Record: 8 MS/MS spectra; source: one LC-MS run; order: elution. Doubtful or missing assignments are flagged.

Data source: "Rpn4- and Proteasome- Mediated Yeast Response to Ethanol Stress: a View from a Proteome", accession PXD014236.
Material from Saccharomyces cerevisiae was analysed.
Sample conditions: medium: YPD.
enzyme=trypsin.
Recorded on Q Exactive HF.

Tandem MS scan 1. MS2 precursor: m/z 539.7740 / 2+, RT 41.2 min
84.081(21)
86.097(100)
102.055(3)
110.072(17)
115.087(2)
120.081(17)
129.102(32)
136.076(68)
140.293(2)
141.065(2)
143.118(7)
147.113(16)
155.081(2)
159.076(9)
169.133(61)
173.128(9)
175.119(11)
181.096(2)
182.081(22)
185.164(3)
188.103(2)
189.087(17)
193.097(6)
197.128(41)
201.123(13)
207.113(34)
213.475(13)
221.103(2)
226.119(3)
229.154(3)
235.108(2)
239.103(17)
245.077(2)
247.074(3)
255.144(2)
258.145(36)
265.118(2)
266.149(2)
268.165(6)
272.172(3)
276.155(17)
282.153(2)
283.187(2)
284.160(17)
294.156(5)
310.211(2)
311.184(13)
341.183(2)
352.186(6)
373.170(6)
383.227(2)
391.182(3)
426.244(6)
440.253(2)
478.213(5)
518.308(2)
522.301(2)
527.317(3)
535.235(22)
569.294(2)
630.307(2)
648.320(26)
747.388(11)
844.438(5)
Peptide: AYPVIGSDEK (0.99)
Elemental formula: C48H75N11O17
Theoretical neutral mass: 1077.5342 Da
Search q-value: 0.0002
Cleavage: one end was not made by the enzyme
Assignments:
84.081(21) (K-NH3 immonium)
86.097(100) (L/I immonium)
102.055(3) (E immonium)
110.072(17) (unknown)
115.087(2) (unknown)
120.081(17) (unknown)
129.102(32) (y1-H2O)
136.076(68) (Y immonium)
140.293(2) (unknown)
141.065(2) (unknown)
143.118(7) (unknown)
147.113(16) (y1)
155.081(2) (unknown)
159.076(9) (unknown)
169.133(61) (int PV-CO)
173.128(9) (unknown)
175.119(11) (unknown)
181.096(2) (unknown)
182.081(22) (unknown)
185.164(3) (unknown)
188.103(2) (unknown)
189.087(17) (unknown)
193.097(6) (unknown)
197.128(41) (int PV)
201.123(13) (unknown)
207.113(34) (a2)
213.475(13) (unknown)
221.103(2) (unknown)
226.119(3) (unknown)
229.154(3) (unknown)
235.108(2) (b2)
239.103(17) (unknown)
245.077(2) (int DE)
247.074(3) (unknown)
255.144(2) (unknown)
258.145(36) (y2-H2O)
265.118(2) (unknown)
266.149(2) (unknown)
268.165(6) (unknown)
272.172(3) (unknown)
276.155(17) (y2)
282.153(2) (unknown)
283.187(2) (unknown)
284.160(17) (unknown)
294.156(5) (unknown)
310.211(2) (int PVI)
311.184(13) (unknown)
341.183(2) (unknown)
352.186(6) (unknown)
373.170(6) (y3-H2O)
383.227(2) (unknown)
391.182(3) (y3)
426.244(6) (unknown)
440.253(2) (unknown)
478.213(5) (y4)
518.308(2) (unknown)
522.301(2) (unknown)
527.317(3) (unknown)
535.235(22) (y5)
569.294(2) (int PVIGSD)
630.307(2) (y6-H2O)
648.320(26) (y6)
747.388(11) (y7)
844.438(5) (y8)

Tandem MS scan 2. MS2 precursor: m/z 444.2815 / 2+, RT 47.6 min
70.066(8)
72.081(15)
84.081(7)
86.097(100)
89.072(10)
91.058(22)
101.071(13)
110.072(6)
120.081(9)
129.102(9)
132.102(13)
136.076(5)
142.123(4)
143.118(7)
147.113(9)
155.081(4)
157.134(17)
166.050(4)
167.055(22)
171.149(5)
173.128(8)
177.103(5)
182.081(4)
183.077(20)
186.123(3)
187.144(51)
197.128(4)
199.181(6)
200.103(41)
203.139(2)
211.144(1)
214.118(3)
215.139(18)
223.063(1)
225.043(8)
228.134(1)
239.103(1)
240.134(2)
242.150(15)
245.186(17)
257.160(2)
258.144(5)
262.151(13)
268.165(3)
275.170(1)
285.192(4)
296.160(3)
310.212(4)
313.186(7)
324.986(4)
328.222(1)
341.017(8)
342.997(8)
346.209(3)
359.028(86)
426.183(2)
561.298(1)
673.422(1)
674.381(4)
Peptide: TILTLAQK (0.60)
Assignments:
70.066(8) (unknown)
72.081(15) (unknown)
84.081(7) (K-NH3 immonium)
86.097(100) (L/I immonium)
89.072(10) (unknown)
91.058(22) (unknown)
101.071(13) (Q immonium)
110.072(6) (unknown)
120.081(9) (unknown)
129.102(9) (y1-H2O)
132.102(13) (unknown)
136.076(5) (unknown)
142.123(4) (unknown)
143.118(7) (unknown)
147.113(9) (y1)
155.081(4) (unknown)
157.134(17) (unknown)
166.050(4) (unknown)
167.055(22) (unknown)
171.149(5) (unknown)
173.128(8) (unknown)
177.103(5) (unknown)
182.081(4) (unknown)
183.077(20) (unknown)
186.123(3) (unknown)
187.144(51) (a2)
197.128(4) (b2-H2O)
199.181(6) (unknown)
200.103(41) (unknown)
203.139(2) (unknown)
211.144(1) (unknown)
214.118(3) (unknown)
215.139(18) (b2)
223.063(1) (unknown)
225.043(8) (unknown)
228.134(1) (unknown)
239.103(1) (unknown)
240.134(2) (unknown)
242.150(15) (unknown)
245.186(17) (unknown)
257.160(2) (y2-H2O)
258.144(5) (y2-NH3)
262.151(13) (unknown)
268.165(3) (unknown)
275.170(1) (y2)
285.192(4) (unknown)
296.160(3) (unknown)
310.212(4) (b3-H2O)
313.186(7) (int LAQ)
324.986(4) (unknown)
328.222(1) (b3)
341.017(8) (unknown)
342.997(8) (unknown)
346.209(3) (y3)
359.028(86) (unknown)
426.183(2) (unknown)
561.298(1) (unknown)
673.422(1) (y6)
674.381(4) (unknown)

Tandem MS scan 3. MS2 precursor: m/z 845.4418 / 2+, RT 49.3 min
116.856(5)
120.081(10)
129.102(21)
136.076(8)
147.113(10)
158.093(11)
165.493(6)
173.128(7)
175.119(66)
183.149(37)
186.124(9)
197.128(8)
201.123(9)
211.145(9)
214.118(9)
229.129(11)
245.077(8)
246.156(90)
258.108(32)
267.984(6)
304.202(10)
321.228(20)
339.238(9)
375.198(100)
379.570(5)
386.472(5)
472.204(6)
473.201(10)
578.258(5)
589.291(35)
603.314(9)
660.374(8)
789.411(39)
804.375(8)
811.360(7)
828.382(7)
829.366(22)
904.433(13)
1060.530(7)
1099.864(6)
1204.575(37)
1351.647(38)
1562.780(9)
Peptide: KPIFGSGVDESPSTLR (0.90)
Elemental formula: C74H120N20O25
Theoretical neutral mass: 1688.8733 Da
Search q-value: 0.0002
Cleavage: one end was not made by the enzyme
Assignments:
116.856(5) (unknown)
120.081(10) (F immonium)
129.102(21) (unknown)
136.076(8) (unknown)
147.113(10) (unknown)
158.093(11) (y1-NH3)
165.493(6) (unknown)
173.128(7) (unknown)
175.119(66) (y1)
183.149(37) (unknown)
186.124(9) (unknown)
197.128(8) (unknown)
201.123(9) (unknown)
211.145(9) (unknown)
214.118(9) (unknown)
229.129(11) (unknown)
245.077(8) (unknown)
246.156(90) (unknown)
258.108(32) (unknown)
267.984(6) (unknown)
304.202(10) (unknown)
321.228(20) (b3-H2O)
339.238(9) (b3)
375.198(100) (unknown)
379.570(5) (unknown)
386.472(5) (unknown)
472.204(6) (unknown)
473.201(10) (unknown)
578.258(5) (unknown)
589.291(35) (unknown)
603.314(9) (unknown)
660.374(8) (y6)
789.411(39) (y7)
804.375(8) (unknown)
811.360(7) (unknown)
828.382(7) (unknown)
829.366(22) (unknown)
904.433(13) (y8)
1060.530(7) (y10)
1099.864(6) (unknown)
1204.575(37) (y12)
1351.647(38) (y13)
1562.780(9) (unknown)

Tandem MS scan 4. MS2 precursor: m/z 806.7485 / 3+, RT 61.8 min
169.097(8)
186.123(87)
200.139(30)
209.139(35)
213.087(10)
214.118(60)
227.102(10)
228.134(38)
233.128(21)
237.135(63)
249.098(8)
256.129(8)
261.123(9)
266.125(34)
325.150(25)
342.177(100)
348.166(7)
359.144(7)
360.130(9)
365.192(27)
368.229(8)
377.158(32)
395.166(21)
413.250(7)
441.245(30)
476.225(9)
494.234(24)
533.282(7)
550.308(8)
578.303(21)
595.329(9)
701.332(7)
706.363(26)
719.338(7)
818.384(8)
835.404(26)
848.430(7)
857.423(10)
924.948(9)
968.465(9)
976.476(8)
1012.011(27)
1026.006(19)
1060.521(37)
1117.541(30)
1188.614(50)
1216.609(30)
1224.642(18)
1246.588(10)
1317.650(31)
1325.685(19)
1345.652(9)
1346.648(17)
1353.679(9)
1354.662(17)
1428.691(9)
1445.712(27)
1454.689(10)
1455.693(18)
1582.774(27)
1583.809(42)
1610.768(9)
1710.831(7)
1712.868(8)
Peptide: NVQVHQEPYVFNARPDGVHVI (0.99)
Elemental formula: C109H164N32O31
Theoretical neutral mass: 2417.2240 Da
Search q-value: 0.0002
Cleavage: one end was not made by the enzyme
Assignments:
169.097(8) (unknown)
186.123(87) (a2)
200.139(30) (unknown)
209.139(35) (unknown)
213.087(10) (unknown)
214.118(60) (b2)
227.102(10) (unknown)
228.134(38) (unknown)
233.128(21) (unknown)
237.135(63) (unknown)
249.098(8) (unknown)
256.129(8) (unknown)
261.123(9) (unknown)
266.125(34) (unknown)
325.150(25) (b3-NH3)
342.177(100) (b3)
348.166(7) (unknown)
359.144(7) (unknown)
360.130(9) (unknown)
365.192(27) (int QVH)
368.229(8) (y3)
377.158(32) (int HQE-H2O)
395.166(21) (int HQE)
413.250(7) (a4)
441.245(30) (b4)
476.225(9) (unknown)
494.234(24) (int VHQE)
533.282(7) (unknown)
550.308(8) (a5)
578.303(21) (b5)
595.329(9) (unknown)
701.332(7) (unknown)
706.363(26) (b6)
719.338(7) (b12-H2O++)
818.384(8) (b7-NH3)
835.404(26) (b7)
848.430(7) (y15-NH3++)
857.423(10) (unknown)
924.948(9) (unknown)
968.465(9) (unknown)
976.476(8) (b17++)
1012.011(27) (unknown)
1026.006(19) (b18++)
1060.521(37) (unknown)
1117.541(30) (unknown)
1188.614(50) (unknown)
1216.609(30) (unknown)
1224.642(18) (y11)
1246.588(10) (unknown)
1317.650(31) (unknown)
1325.685(19) (unknown)
1345.652(9) (unknown)
1346.648(17) (unknown)
1353.679(9) (unknown)
1354.662(17) (unknown)
1428.691(9) (unknown)
1445.712(27) (unknown)
1454.689(10) (unknown)
1455.693(18) (b12)
1582.774(27) (unknown)
1583.809(42) (unknown)
1610.768(9) (unknown)
1710.831(7) (unknown)
1712.868(8) (y15)

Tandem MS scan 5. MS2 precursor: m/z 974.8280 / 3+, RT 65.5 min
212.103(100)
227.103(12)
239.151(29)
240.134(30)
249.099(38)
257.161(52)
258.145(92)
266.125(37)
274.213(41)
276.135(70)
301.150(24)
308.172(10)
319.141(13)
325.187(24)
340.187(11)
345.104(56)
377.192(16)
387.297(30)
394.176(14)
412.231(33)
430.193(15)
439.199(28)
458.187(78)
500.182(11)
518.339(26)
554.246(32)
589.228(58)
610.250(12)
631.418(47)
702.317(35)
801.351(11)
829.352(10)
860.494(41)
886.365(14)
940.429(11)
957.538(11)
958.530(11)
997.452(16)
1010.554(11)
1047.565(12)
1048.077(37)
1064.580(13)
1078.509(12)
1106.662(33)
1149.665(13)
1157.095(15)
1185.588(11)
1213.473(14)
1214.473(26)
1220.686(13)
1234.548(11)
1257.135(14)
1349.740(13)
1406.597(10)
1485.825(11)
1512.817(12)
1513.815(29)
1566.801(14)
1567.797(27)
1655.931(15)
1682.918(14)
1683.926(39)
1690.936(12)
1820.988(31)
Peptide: AAAFGNC(cam)HGLYAGDIALRPEILAEHQK (0.60)
Assignments:
212.103(100) (unknown)
227.103(12) (unknown)
239.151(29) (unknown)
240.134(30) (unknown)
249.099(38) (unknown)
257.161(52) (y2-H2O)
258.145(92) (y2-NH3)
266.125(37) (unknown)
274.213(41) (unknown)
276.135(70) (unknown)
301.150(24) (unknown)
308.172(10) (unknown)
319.141(13) (unknown)
325.187(24) (unknown)
340.187(11) (unknown)
345.104(56) (unknown)
377.192(16) (unknown)
387.297(30) (unknown)
394.176(14) (unknown)
412.231(33) (y3)
430.193(15) (unknown)
439.199(28) (unknown)
458.187(78) (unknown)
500.182(11) (unknown)
518.339(26) (unknown)
554.246(32) (unknown)
589.228(58) (unknown)
610.250(12) (unknown)
631.418(47) (unknown)
702.317(35) (unknown)
801.351(11) (a8)
829.352(10) (b8)
860.494(41) (unknown)
886.365(14) (b9)
940.429(11) (unknown)
957.538(11) (unknown)
958.530(11) (unknown)
997.452(16) (unknown)
1010.554(11) (y18-NH3++)
1047.565(12) (y19++)
1048.077(37) (unknown)
1064.580(13) (y9)
1078.509(12) (unknown)
1106.662(33) (unknown)
1149.665(13) (unknown)
1157.095(15) (unknown)
1185.588(11) (unknown)
1213.473(14) (unknown)
1214.473(26) (unknown)
1220.686(13) (y10)
1234.548(11) (unknown)
1257.135(14) (unknown)
1349.740(13) (unknown)
1406.597(10) (unknown)
1485.825(11) (unknown)
1512.817(12) (unknown)
1513.815(29) (unknown)
1566.801(14) (unknown)
1567.797(27) (unknown)
1655.931(15) (unknown)
1682.918(14) (unknown)
1683.926(39) (unknown)
1690.936(12) (unknown)
1820.988(31) (unknown)

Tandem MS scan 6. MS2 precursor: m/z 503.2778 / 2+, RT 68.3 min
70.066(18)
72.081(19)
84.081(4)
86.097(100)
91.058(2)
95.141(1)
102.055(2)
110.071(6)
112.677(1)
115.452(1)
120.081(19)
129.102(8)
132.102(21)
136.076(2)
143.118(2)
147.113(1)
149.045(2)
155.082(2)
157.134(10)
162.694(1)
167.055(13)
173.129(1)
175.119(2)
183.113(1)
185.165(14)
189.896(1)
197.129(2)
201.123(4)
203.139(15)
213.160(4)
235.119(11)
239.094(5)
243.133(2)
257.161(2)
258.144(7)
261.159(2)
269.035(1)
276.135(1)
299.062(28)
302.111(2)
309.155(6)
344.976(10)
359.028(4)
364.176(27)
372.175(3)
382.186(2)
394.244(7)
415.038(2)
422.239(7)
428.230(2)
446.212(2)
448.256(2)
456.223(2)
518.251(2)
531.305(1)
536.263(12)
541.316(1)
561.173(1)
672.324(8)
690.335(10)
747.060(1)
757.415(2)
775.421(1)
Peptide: HPFPGPGIAI (0.99)
Elemental formula: C49H72N12O11
Theoretical neutral mass: 1004.5444 Da
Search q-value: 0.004
Cleavage: one end was not made by the enzyme
Assignments:
70.066(18) (P immonium)
72.081(19) (unknown)
84.081(4) (unknown)
86.097(100) (L/I immonium)
91.058(2) (unknown)
95.141(1) (unknown)
102.055(2) (unknown)
110.071(6) (H immonium)
112.677(1) (unknown)
115.452(1) (unknown)
120.081(19) (F immonium)
129.102(8) (unknown)
132.102(21) (y1)
136.076(2) (unknown)
143.118(2) (unknown)
147.113(1) (unknown)
149.045(2) (unknown)
155.082(2) (int PG)
157.134(10) (unknown)
162.694(1) (unknown)
167.055(13) (unknown)
173.129(1) (unknown)
175.119(2) (unknown)
183.113(1) (unknown)
185.165(14) (unknown)
189.896(1) (unknown)
197.129(2) (unknown)
201.123(4) (unknown)
203.139(15) (y2)
213.160(4) (unknown)
235.119(11) (b2)
239.094(5) (unknown)
243.133(2) (unknown)
257.161(2) (unknown)
258.144(7) (unknown)
261.159(2) (unknown)
269.035(1) (unknown)
276.135(1) (unknown)
299.062(28) (unknown)
302.111(2) (unknown)
309.155(6) (int PGPG)
344.976(10) (unknown)
359.028(4) (unknown)
364.176(27) (b3-H2O)
372.175(3) (unknown)
382.186(2) (b3)
394.244(7) (unknown)
415.038(2) (unknown)
422.239(7) (int PGPGI)
428.230(2) (unknown)
446.212(2) (unknown)
448.256(2) (unknown)
456.223(2) (unknown)
518.251(2) (b5-H2O)
531.305(1) (unknown)
536.263(12) (b5)
541.316(1) (unknown)
561.173(1) (unknown)
672.324(8) (b7-H2O)
690.335(10) (b7)
747.060(1) (unknown)
757.415(2) (unknown)
775.421(1) (unknown)

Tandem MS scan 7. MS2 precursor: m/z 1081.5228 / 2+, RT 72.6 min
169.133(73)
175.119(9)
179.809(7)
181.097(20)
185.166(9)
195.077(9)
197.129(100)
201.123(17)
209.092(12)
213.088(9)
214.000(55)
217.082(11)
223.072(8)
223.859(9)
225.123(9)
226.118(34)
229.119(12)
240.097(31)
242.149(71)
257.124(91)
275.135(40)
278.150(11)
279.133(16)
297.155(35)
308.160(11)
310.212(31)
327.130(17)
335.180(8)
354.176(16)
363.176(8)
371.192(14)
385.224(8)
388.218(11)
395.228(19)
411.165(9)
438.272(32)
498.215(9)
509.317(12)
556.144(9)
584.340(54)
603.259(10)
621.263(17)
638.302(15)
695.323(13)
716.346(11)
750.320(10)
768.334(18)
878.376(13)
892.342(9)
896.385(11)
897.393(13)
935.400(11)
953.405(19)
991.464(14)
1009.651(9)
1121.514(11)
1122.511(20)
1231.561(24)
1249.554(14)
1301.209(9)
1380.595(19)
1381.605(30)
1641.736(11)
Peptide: EEPQHFGAGPAQMPTPVLQQ (0.99)
Elemental formula: C95H144N26O30S
Theoretical neutral mass: 2161.0262 Da
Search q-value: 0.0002
Cleavage: one end was not made by the enzyme
Assignments:
169.133(73) (unknown)
175.119(9) (unknown)
179.809(7) (unknown)
181.097(20) (unknown)
185.166(9) (unknown)
195.077(9) (unknown)
197.129(100) (unknown)
201.123(17) (unknown)
209.092(12) (unknown)
213.088(9) (unknown)
214.000(55) (unknown)
217.082(11) (unknown)
223.072(8) (unknown)
223.859(9) (unknown)
225.123(9) (unknown)
226.118(34) (int AGP)
229.119(12) (unknown)
240.097(31) (unknown)
242.149(71) (unknown)
257.124(91) (y2-H2O)
275.135(40) (y2)
278.150(11) (unknown)
279.133(16) (unknown)
297.155(35) (int PAQ)
308.160(11) (unknown)
310.212(31) (int PVL)
327.130(17) (unknown)
335.180(8) (unknown)
354.176(16) (int GPAQ)
363.176(8) (int PQH)
371.192(14) (y3-NH3)
385.224(8) (unknown)
388.218(11) (y3)
395.228(19) (int PTPV)
411.165(9) (unknown)
438.272(32) (int PVLQ)
498.215(9) (unknown)
509.317(12) (unknown)
556.144(9) (unknown)
584.340(54) (y5)
603.259(10) (b5-H2O)
621.263(17) (b5)
638.302(15) (int PQHFGA)
695.323(13) (unknown)
716.346(11) (unknown)
750.320(10) (b6-H2O)
768.334(18) (b6)
878.376(13) (b8-H2O)
892.342(9) (unknown)
896.385(11) (b8)
897.393(13) (unknown)
935.400(11) (b9-H2O)
953.405(19) (b9)
991.464(14) (unknown)
1009.651(9) (unknown)
1121.514(11) (b11)
1122.511(20) (unknown)
1231.561(24) (b12-H2O)
1249.554(14) (b12)
1301.209(9) (unknown)
1380.595(19) (b13)
1381.605(30) (b13 M+1)
1641.736(11) (unknown)

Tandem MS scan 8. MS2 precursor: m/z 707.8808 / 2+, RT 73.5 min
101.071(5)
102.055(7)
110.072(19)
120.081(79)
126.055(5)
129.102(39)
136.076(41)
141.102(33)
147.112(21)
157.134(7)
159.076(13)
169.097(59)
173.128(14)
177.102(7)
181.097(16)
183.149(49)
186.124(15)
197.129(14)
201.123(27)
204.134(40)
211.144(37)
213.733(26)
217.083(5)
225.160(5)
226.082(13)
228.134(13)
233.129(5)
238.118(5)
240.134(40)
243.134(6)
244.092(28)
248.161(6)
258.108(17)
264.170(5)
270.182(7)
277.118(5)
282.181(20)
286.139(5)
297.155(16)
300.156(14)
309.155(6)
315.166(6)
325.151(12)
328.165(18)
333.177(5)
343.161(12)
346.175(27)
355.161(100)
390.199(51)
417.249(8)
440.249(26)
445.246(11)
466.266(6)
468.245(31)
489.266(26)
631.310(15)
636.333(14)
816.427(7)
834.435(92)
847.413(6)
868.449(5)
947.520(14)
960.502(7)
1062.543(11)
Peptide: LPAADIPTFVGEGK (0.99)
Elemental formula: C65H103N15O20
Theoretical neutral mass: 1413.7504 Da
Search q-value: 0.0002
Cleavage: one end was not made by the enzyme
Assignments:
101.071(5) (unknown)
102.055(7) (E immonium)
110.072(19) (unknown)
120.081(79) (F immonium)
126.055(5) (unknown)
129.102(39) (y1-H2O)
136.076(41) (unknown)
141.102(33) (unknown)
147.112(21) (y1)
157.134(7) (unknown)
159.076(13) (unknown)
169.097(59) (unknown)
173.128(14) (unknown)
177.102(7) (unknown)
181.097(16) (unknown)
183.149(49) (a2)
186.124(15) (y2-H2O)
197.129(14) (unknown)
201.123(27) (unknown)
204.134(40) (y2)
211.144(37) (b2)
213.733(26) (unknown)
217.083(5) (unknown)
225.160(5) (unknown)
226.082(13) (int GEG-H2O)
228.134(13) (unknown)
233.129(5) (unknown)
238.118(5) (unknown)
240.134(40) (int PAA)
243.134(6) (unknown)
244.092(28) (int GEG)
248.161(6) (unknown)
258.108(17) (int AAD)
264.170(5) (b3-H2O)
270.182(7) (unknown)
277.118(5) (unknown)
282.181(20) (b3)
286.139(5) (int VGE)
297.155(16) (unknown)
300.156(14) (int ADI)
309.155(6) (unknown)
315.166(6) (y3-H2O)
325.151(12) (unknown)
328.165(18) (int PTF-H2O)
333.177(5) (y3)
343.161(12) (int VGEG)
346.175(27) (int PTF)
355.161(100) (int PAAD)
390.199(51) (y4)
417.249(8) (unknown)
440.249(26) (a5)
445.246(11) (int PTFV)
466.266(6) (unknown)
468.245(31) (b5)
489.266(26) (y5)
631.310(15) (int PTFVGE)
636.333(14) (y6)
816.427(7) (y8-H2O)
834.435(92) (y8)
847.413(6) (unknown)
868.449(5) (unknown)
947.520(14) (y9)
960.502(7) (unknown)
1062.543(11) (y10)